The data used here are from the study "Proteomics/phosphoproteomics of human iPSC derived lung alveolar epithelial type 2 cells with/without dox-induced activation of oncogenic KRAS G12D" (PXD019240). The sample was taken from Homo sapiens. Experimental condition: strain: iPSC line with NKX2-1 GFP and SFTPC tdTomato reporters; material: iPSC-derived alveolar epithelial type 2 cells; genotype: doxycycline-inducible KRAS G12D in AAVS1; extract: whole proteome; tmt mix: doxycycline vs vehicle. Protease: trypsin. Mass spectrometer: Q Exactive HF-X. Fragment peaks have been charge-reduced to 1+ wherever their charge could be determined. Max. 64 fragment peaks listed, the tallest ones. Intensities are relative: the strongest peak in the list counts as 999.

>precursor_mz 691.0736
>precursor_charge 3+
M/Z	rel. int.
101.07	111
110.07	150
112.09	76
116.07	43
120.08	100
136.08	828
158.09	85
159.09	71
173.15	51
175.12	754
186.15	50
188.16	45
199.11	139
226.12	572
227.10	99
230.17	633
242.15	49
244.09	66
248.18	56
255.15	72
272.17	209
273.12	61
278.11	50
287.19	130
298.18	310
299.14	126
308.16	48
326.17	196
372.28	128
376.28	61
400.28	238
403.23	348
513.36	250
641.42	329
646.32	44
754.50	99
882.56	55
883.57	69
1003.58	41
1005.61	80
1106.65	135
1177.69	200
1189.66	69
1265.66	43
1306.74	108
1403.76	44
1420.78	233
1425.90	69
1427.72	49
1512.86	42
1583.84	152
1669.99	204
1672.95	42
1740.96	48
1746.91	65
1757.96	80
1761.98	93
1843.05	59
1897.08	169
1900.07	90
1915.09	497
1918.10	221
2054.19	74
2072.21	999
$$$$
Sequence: [+229.1629]-GLLQLQWK[+229.1629]QDLDR
Certainty: 0.99
Chemical formula: C88[13C]8H157N23[15N]2O25 | Calculated monoisotopic mass: 2070.1992 Da | Error: -0.1 ppm | Share of listed intensity explained: 35% | Backbone bonds with an ion: 10 of 12 | Species: Homo sapiens
Assigned peaks:
  175.12 y1
  403.23 y3
  646.32 y5
  1003.58 y6
  1189.66 y7
  287.19 b1
  400.28 b2
  513.36 b3
  641.42 b4
  754.50 b5
  882.56 b6
  1425.90 b8
  1897.08 b12
  158.09 y1-17
  273.12 y2-17
  372.28 a2
  101.07 Q immonium
  112.09 R-17 immonium
  159.09 W immonium
  230.17 intact tag